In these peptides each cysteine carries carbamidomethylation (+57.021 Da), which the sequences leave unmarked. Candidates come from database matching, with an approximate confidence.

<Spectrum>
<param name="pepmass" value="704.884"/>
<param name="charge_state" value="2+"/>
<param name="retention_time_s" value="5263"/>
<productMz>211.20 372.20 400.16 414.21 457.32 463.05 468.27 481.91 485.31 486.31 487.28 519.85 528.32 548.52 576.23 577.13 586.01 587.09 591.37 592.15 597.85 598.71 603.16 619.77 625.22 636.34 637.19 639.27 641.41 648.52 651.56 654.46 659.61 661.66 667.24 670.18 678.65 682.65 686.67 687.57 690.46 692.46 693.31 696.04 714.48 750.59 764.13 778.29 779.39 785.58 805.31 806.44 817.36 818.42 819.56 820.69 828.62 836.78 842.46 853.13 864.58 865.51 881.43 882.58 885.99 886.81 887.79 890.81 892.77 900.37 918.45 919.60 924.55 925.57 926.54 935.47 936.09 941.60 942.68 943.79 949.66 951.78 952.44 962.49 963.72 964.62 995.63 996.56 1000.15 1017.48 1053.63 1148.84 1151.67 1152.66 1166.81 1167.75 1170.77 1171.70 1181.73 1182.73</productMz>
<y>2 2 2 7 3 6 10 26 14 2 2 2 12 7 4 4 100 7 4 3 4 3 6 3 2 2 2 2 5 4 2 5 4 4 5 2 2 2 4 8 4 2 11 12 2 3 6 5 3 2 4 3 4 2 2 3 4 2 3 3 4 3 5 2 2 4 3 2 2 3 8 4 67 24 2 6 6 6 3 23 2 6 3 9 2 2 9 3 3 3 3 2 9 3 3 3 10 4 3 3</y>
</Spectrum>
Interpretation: LNWAPADIPAVNK (confident, 98%)
PTMs: none; Molecular formula: C65H101N17O18; Calculated monoisotopic mass: 1407.7510 Da; Bonds covered: 5 of 12; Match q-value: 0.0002; Protein match: 8-oxo-dGTP diphosphatase (NWMN_2387, A0A0H3KAH9); Protein's organism: Staphylococcus aureus; Precursor neutral mass: 1407.753 Da
Annotation:
528.32  y5
641.41  y6 +I
924.55  y9 +PAD
995.63  y10 +A
1181.73  y11 +W
485.31  b4
881.43  b8
211.20  b2-NH3
468.27  b4-NH3
636.34  b6-NH3
457.32  a4
696.04  prec-H2O^2
486.31  b4 13C
882.58  b8 13C
925.57  y9 13C
996.56  y10 13C
1182.73  y11 13C

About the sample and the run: The sample under study is from Staphylococcus aureus subsp. aureus str. Newman. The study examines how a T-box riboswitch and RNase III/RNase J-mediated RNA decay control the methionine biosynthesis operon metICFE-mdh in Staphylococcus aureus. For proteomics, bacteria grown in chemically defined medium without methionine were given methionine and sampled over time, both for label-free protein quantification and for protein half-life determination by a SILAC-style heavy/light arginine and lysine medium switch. Conditions of this sample: strain: Newman; material: cells; medium: chemically defined medium without methionine; treatment: methionine addition after methionine deprivation; dose: 10 mM methionine; time: 60 min after methionine addition; method: Orbitrap Elite, label-free. The proteins were cleaved with trypsin. Fragmentation: CID. Expect fragment mass errors of up to 0.5 m/z.